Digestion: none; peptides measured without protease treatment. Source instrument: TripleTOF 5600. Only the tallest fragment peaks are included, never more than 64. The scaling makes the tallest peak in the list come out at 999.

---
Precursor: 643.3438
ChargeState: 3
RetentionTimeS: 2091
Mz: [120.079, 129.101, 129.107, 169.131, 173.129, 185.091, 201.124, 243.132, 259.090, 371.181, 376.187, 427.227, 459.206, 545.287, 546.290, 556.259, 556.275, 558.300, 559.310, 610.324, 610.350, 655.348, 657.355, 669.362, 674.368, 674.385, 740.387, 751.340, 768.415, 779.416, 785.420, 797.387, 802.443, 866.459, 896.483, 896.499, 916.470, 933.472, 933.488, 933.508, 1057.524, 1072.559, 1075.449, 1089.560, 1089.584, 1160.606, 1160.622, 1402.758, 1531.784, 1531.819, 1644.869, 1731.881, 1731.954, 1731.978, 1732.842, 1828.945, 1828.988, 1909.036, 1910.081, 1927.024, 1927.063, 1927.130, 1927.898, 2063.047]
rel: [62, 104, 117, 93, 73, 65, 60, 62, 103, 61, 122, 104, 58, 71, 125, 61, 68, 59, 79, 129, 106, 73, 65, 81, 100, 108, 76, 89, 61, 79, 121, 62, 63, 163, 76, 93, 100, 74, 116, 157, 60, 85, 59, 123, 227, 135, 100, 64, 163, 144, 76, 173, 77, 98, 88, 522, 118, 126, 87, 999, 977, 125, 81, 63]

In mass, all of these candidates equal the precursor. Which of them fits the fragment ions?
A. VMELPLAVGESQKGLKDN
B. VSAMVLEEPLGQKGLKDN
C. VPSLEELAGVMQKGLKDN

Candidate C: VPSLEELAGVMQKGLKDN. Matched b and y ions stand at 5 for A, 5 for B and 17 for C.

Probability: 99%
Assigned peaks: 169.131 (a2), 376.187 (y3), 427.227 (internal PSLE), 459.206 (internal SLEE), 545.287 (y10(2+)), 546.290 (y5), 556.259 (internal PSLEE), 610.324 (y17(3+)), 655.348 (b6), 657.355 (y6-17), 674.385 (y6), 768.415 (b7), 785.420 (y7-17), 802.443 (y7), 866.459 (y16(2+)), 896.483 (b9), 916.470 (y8-17), 933.488 (y8), 1072.559 (y10-17), 1089.584 (y10), 1160.606 (y11), 1402.758 (y13), 1531.784 (y14), 1644.869 (y15), 1731.881 (y16), 1828.945 (y17)